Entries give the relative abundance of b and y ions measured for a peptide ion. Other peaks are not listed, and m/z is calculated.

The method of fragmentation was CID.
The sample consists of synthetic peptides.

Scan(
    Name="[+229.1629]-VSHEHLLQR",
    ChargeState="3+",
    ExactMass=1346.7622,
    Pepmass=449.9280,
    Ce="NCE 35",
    data=[(175.119, 11.00, "y1"), (277.168, 22.00, "b3++"), (303.178, 12.00, "y2"), (329.239, 5.00, "b1"), (333.706, 100.00, "y5++"), (341.690, 47.00, "b4++"), (398.227, 18.99, "y6++"), (410.219, 95.02, "b5++"), (416.271, 93.02, "b2"), (466.761, 29.00, "b6++"), (510.273, 6.00, "y8++"), (523.303, 13.00, "b7++"), (529.346, 91.99, "y4"), (553.330, 54.00, "b3"), (587.333, 22.00, "b8++"), (666.405, 40.99, "y5"), (682.372, 58.01, "b4"), (795.447, 7.00, "y6")]
)

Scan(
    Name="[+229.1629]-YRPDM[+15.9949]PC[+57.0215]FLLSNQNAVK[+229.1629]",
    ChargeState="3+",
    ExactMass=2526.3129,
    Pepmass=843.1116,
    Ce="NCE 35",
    data=[(376.276, 100.00, "y1"), (381.211, 50.00, "b4++"), (393.234, 5.55, "b1"), (475.344, 44.43, "y2"), (546.381, 55.57, "y3"), (549.335, 16.66, "b2"), (551.825, 22.22, "y8++"), (583.270, 5.55, "b7++"), (646.387, 11.11, "b3"), (656.804, 27.78, "b8++"), (660.424, 66.65, "y4"), (681.901, 16.66, "y10++"), (713.346, 44.43, "b9++"), (761.414, 61.13, "b4"), (769.888, 61.13, "b10++"), (788.483, 66.65, "y5"), (810.443, 83.35, "y12++"), (870.426, 44.43, "b12++"), (902.526, 44.43, "y6"), (934.455, 55.57, "b13++"), (941.474, 22.22, "y14++"), (989.558, 55.57, "y7"), (991.477, 33.33, "b14++"), (1026.995, 66.65, "b15++"), (1068.051, 16.66, "y16++"), (1076.530, 44.43, "b16++"), (1102.642, 27.78, "y8"), (1215.726, 11.11, "y9"), (1625.802, 5.55, "b11"), (1766.913, 5.55, "y13")]
)

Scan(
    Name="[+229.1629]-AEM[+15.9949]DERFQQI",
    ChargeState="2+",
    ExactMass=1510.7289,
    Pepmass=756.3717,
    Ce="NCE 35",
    data=[(301.207, 3.00, "b1"), (430.250, 9.00, "b2"), (489.232, 2.00, "b6++"), (562.766, 2.00, "b7++"), (577.285, 2.00, "b3"), (626.795, 5.00, "b8++"), (690.824, 20.00, "b9++"), (691.389, 24.00, "y5"), (692.312, 75.98, "b4"), (820.431, 100.00, "y6"), (821.355, 39.99, "b5"), (935.458, 3.00, "y7"), (977.456, 2.00, "b6"), (1082.494, 4.00, "y8"), (1211.536, 2.00, "y9"), (1252.583, 1.00, "b8")]
)

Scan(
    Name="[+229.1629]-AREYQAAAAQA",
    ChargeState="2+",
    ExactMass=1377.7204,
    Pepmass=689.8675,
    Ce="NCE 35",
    data=[(218.114, 2.00, "y2"), (289.151, 1.00, "y3"), (301.207, 3.00, "b1"), (439.240, 2.00, "b5++"), (457.308, 1.00, "b2"), (474.759, 6.00, "b6++"), (502.262, 2.00, "y6"), (510.277, 18.99, "b7++"), (545.796, 36.01, "b8++"), (581.314, 42.99, "b9++"), (586.351, 4.00, "b3"), (630.321, 2.00, "y7"), (645.344, 100.00, "b10++"), (749.414, 2.00, "b4"), (877.473, 3.00, "b5"), (948.510, 5.00, "b6"), (1019.547, 7.00, "b7"), (1090.584, 12.00, "b8"), (1161.621, 17.00, "b9")]
)

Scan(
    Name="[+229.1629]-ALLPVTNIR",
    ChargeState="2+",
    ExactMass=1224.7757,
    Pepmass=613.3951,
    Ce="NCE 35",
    data=[(175.119, 2.00, "y1"), (288.203, 2.00, "y2"), (301.207, 29.00, "b1"), (402.246, 3.00, "y3"), (414.291, 54.98, "b2"), (463.295, 2.00, "y8++"), (503.294, 5.00, "y4"), (527.375, 100.00, "b3"), (602.362, 10.00, "y5"), (624.428, 3.00, "b4"), (699.415, 98.00, "y6"), (723.497, 30.00, "b5"), (812.499, 41.99, "y7"), (824.544, 13.00, "b6"), (925.583, 40.99, "y8"), (938.587, 24.00, "b7"), (1051.671, 14.00, "b8")]
)

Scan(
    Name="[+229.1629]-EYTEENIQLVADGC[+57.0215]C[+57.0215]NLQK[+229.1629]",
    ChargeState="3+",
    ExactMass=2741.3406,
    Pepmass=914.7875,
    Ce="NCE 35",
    data=[(359.213, 6.00, "b1"), (366.234, 2.00, "y4++"), (376.276, 79.98, "y1"), (446.250, 2.00, "y5++"), (504.334, 58.01, "y2"), (522.276, 6.00, "b2"), (526.265, 10.00, "y6++"), (612.289, 16.00, "y8++"), (617.418, 36.01, "y3"), (623.324, 10.00, "b3"), (647.808, 28.00, "y9++"), (697.342, 16.00, "y10++"), (731.461, 34.01, "y4"), (752.366, 30.00, "b4"), (753.884, 16.00, "y11++"), (874.455, 28.00, "y13++"), (881.409, 46.00, "b5"), (891.492, 58.01, "y5"), (931.477, 4.00, "y14++"), (995.452, 46.00, "b6"), (995.998, 18.01, "y15++"), (1051.523, 22.00, "y6"), (1108.536, 100.00, "b7"), (1111.043, 18.01, "y17++"), (1192.575, 2.00, "y18++"), (1223.571, 48.00, "y8"), (1236.595, 37.99, "b8"), (1294.608, 66.02, "y9"), (1349.679, 28.00, "b9"), (1393.677, 10.00, "y10"), (1448.747, 52.00, "b10"), (1506.761, 2.00, "y11"), (1519.784, 22.00, "b11"), (1634.811, 12.00, "b12"), (1691.833, 4.00, "b13")]
)

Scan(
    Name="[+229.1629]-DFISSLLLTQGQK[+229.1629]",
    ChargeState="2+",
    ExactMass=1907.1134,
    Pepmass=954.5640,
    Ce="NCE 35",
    data=[(345.197, 17.00, "b1"), (376.276, 21.00, "y1"), (492.266, 43.99, "b2"), (504.334, 8.00, "y2"), (561.356, 43.99, "y3"), (605.350, 37.99, "b3"), (689.414, 27.00, "y4"), (692.382, 22.00, "b4"), (779.414, 31.01, "b5"), (790.462, 89.01, "y5"), (892.498, 50.98, "b6"), (903.546, 66.99, "y6"), (1005.582, 100.00, "b7"), (1016.630, 66.99, "y7"), (1118.666, 62.01, "b8"), (1129.714, 25.00, "y8"), (1216.746, 31.01, "y9"), (1219.714, 18.99, "b9"), (1303.778, 68.02, "y10"), (1347.772, 11.00, "b10"), (1404.794, 6.00, "b11"), (1416.862, 16.00, "y11"), (1532.852, 10.00, "b12"), (1563.931, 16.00, "y12")]
)

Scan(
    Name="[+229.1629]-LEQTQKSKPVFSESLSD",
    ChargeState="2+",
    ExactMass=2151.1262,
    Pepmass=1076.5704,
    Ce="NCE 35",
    data=[(472.297, 1.00, "b2"), (586.845, 3.00, "b8++"), (635.372, 1.00, "b9++"), (684.906, 7.00, "b10++"), (758.440, 8.00, "b11++"), (784.336, 1.00, "y7"), (801.956, 4.00, "b12++"), (840.926, 1.00, "y15++"), (866.478, 12.00, "b13++"), (905.447, 1.00, "y16++"), (909.994, 8.00, "b14++"), (957.557, 8.00, "b6"), (966.536, 10.00, "b15++"), (980.457, 3.00, "y9"), (1010.052, 10.00, "b16++"), (1044.589, 100.00, "b7"), (1172.684, 4.00, "b8"), (1368.805, 3.00, "b10")]
)

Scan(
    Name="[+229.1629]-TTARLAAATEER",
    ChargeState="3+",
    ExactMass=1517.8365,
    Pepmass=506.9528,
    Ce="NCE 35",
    data=[(175.119, 10.00, "y1"), (304.162, 48.00, "y2"), (330.206, 11.00, "b4++"), (386.748, 1.00, "b5++"), (422.266, 4.00, "b6++"), (432.266, 3.00, "b2"), (433.204, 2.00, "y3"), (457.785, 5.00, "b7++"), (493.303, 8.00, "b8++"), (534.252, 7.00, "y4"), (543.827, 11.00, "b9++"), (594.820, 30.00, "y11++"), (605.289, 6.00, "y5"), (608.348, 100.00, "b10++"), (659.404, 13.00, "b4"), (672.870, 37.01, "b11++"), (676.326, 7.00, "y6"), (747.363, 4.00, "y7"), (860.447, 5.00, "y8")]
)

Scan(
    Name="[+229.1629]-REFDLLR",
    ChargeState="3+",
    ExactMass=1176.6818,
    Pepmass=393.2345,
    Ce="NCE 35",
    data=[(175.119, 42.99, "y1"), (193.639, 17.00, "b1++"), (201.147, 4.00, "y3++"), (258.661, 34.01, "y4++"), (288.203, 34.01, "y2"), (331.695, 21.00, "b3++"), (386.271, 1.00, "b1"), (389.208, 64.99, "b4++"), (401.287, 85.01, "y3"), (445.750, 77.98, "b5++"), (502.292, 100.00, "b6++"), (515.314, 2.00, "b2"), (516.314, 37.99, "y4"), (663.382, 15.00, "y5"), (777.409, 2.00, "b4"), (792.425, 4.00, "y6"), (890.493, 6.00, "b5")]
)

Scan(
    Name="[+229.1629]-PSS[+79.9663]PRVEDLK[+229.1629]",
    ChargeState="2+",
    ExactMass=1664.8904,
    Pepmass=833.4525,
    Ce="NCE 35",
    data=[(376.276, 18.01, "y1"), (414.255, 3.00, "b2"), (489.360, 100.00, "y2"), (531.763, 2.00, "b7++"), (543.329, 7.00, "y7++"), (581.253, 3.00, "b3"), (589.276, 2.00, "b8++"), (604.387, 18.01, "y3"), (626.829, 2.00, "y8++"), (645.818, 18.01, "b9++"), (670.345, 5.00, "y9++"), (678.306, 3.00, "b4"), (733.429, 15.00, "y4"), (933.476, 8.00, "b6"), (1062.518, 10.00, "b7"), (1085.652, 70.02, "y7"), (1177.545, 71.00, "b8"), (1252.650, 3.00, "y8"), (1290.629, 8.00, "b9"), (1339.682, 4.00, "y9")]
)

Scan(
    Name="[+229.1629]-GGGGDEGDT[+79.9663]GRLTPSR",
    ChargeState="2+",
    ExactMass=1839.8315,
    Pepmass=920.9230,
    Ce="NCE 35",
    data=[(287.192, 1.00, "b1"), (344.213, 1.00, "b2"), (359.204, 7.00, "y3"), (401.235, 1.00, "b3"), (458.256, 2.00, "b4"), (460.251, 3.00, "y4"), (573.336, 81.01, "y5"), (692.299, 2.00, "y12++"), (702.326, 18.99, "b6"), (729.437, 2.00, "y6"), (749.320, 1.00, "y14++"), (759.347, 5.00, "b7"), (777.831, 5.00, "y15++"), (786.458, 18.99, "y7"), (833.867, 2.00, "b15++"), (874.374, 100.00, "b8"), (967.472, 49.00, "y8"), (1139.521, 10.00, "y10"), (1268.563, 23.00, "y11"), (1381.595, 2.00, "b12"), (1383.590, 1.00, "y12"), (1482.642, 2.00, "b13")]
)

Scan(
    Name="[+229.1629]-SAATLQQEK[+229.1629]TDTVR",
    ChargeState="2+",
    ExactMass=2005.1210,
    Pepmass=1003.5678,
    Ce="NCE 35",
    data=[(317.202, 10.00, "b1"), (375.235, 60.01, "y3"), (388.239, 22.00, "b2"), (459.276, 30.00, "b3"), (490.262, 8.00, "y4"), (560.324, 37.01, "b4"), (591.310, 9.00, "y5"), (603.338, 2.00, "y8++"), (667.367, 6.00, "y9++"), (673.408, 28.00, "b5"), (708.417, 8.00, "b9++"), (723.909, 7.00, "y10++"), (758.940, 6.00, "b10++"), (774.433, 15.00, "y11++"), (801.467, 33.01, "b6"), (809.952, 13.00, "y12++"), (816.454, 62.01, "b11++"), (845.470, 26.00, "y13++"), (866.978, 25.00, "b12++"), (916.512, 41.99, "b13++"), (929.525, 22.00, "b7"), (948.568, 62.99, "y6"), (1058.568, 40.99, "b8"), (1077.610, 20.00, "y7"), (1205.669, 24.00, "y8"), (1333.727, 28.00, "y9"), (1415.826, 11.00, "b9"), (1446.811, 27.00, "y10"), (1516.874, 7.00, "b10"), (1547.859, 25.00, "y11"), (1618.896, 18.99, "y12"), (1631.901, 100.00, "b11"), (1689.933, 11.00, "y13"), (1732.948, 7.00, "b12"), (1832.017, 20.00, "b13")]
)